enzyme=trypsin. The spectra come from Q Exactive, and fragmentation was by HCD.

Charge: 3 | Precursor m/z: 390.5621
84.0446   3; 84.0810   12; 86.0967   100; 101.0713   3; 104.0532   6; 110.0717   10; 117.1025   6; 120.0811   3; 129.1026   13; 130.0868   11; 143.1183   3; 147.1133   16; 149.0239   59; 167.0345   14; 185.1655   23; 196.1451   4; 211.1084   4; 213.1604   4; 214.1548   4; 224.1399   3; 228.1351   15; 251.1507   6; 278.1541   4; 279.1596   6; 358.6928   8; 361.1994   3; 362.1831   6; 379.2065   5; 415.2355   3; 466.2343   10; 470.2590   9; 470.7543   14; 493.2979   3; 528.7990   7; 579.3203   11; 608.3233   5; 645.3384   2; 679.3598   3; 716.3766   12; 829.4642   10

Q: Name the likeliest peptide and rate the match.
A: IVQLHLSTMK, 99%

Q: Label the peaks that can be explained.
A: 84.0446 imm Q-NH3, 84.0810 imm K-NH3, 86.0967 imm L/I, 101.0713 imm Q, 104.0532 imm M, 110.0717 imm H, 129.1026 y1-H2O, 130.0868 y1-NH3, 147.1133 y1, 185.1655 a2, 213.1604 b2, 228.1351 int(VQ), 251.1507 int(LH), 278.1541 y2, 358.6928 y6^2+, 379.2065 y3, 415.2355 y7^2+, 466.2343 y4, 470.2590 y8-H2O^2+, 470.7543 y8-NH3^2+, 528.7990 y9^2+, 579.3203 y5, 716.3766 y6, 829.4642 y7

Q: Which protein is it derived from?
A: Copper chaperone PCu(A)C (PSPTO_2850, Q881N8, Pseudomonas syringae), residues 75 to 84.